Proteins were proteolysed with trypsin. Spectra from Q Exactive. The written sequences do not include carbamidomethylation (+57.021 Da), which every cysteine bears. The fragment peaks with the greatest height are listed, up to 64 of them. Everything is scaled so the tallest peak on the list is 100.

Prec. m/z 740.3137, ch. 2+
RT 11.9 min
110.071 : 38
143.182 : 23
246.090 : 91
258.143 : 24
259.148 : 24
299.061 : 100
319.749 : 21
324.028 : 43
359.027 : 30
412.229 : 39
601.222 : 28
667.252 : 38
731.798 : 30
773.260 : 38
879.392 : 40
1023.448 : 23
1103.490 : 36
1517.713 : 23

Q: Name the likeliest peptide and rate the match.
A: MNMSHGDHASHQK (prob. 99%)

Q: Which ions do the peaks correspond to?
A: 246.09 -> b2; 879.39 -> y8; 412.23 -> y3; 667.25 -> b12^2; 110.07 -> immonium H; 773.26 -> b7; 1103.49 -> y10; 731.80 -> precursor-NH3^2; 601.22 -> b5; 258.14 -> y2-NH3

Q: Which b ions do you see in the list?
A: b2, b5, b7 and b12.